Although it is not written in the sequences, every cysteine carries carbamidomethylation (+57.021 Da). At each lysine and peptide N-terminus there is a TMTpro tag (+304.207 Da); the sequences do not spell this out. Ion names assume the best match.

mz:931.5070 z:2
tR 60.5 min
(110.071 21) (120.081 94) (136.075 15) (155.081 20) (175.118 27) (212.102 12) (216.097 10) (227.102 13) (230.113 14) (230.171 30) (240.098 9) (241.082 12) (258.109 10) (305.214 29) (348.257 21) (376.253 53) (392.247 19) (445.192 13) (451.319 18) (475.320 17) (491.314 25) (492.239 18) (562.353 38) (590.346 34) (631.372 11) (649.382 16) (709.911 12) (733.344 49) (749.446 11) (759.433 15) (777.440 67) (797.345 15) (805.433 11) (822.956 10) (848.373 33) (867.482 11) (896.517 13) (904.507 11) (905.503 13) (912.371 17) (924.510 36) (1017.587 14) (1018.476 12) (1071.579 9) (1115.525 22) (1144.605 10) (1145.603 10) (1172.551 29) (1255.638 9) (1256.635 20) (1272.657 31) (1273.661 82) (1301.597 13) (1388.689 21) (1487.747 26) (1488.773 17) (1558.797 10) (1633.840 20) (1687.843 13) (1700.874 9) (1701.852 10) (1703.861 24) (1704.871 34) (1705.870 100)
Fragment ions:
445.19  y4
1144.61  y10
1272.66  y11
376.25  b1
475.32  b2
590.35  b3
805.43  b5
904.51  b6
1017.59  b7
1255.64  y11-17
348.26  a1
562.35  a3
777.44  a5
305.21  cleaved tag
905.50  b6 iso1
1145.60  y10 iso1
Match: AVDQSVLLMRPEAE (almost certain, 99%)
Modified residues: only the fixed ones
Precursor mass error: +2.9 ppm
Matched intensity: 26%
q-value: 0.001
From protein: Alpha-2-macroglobulin (A2M, Q7SIH1)
Taxon: Bos taurus
Precursor neutral mass: 1860.999 Da
Order not shown by the fragments: L8-R10, P11-E14

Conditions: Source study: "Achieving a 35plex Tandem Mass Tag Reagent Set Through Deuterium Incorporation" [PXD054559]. The analysed material came from Homo sapiens. Experimental condition: material: cells. Cleaved with trypsin. Fragmentation was carried out by HCD.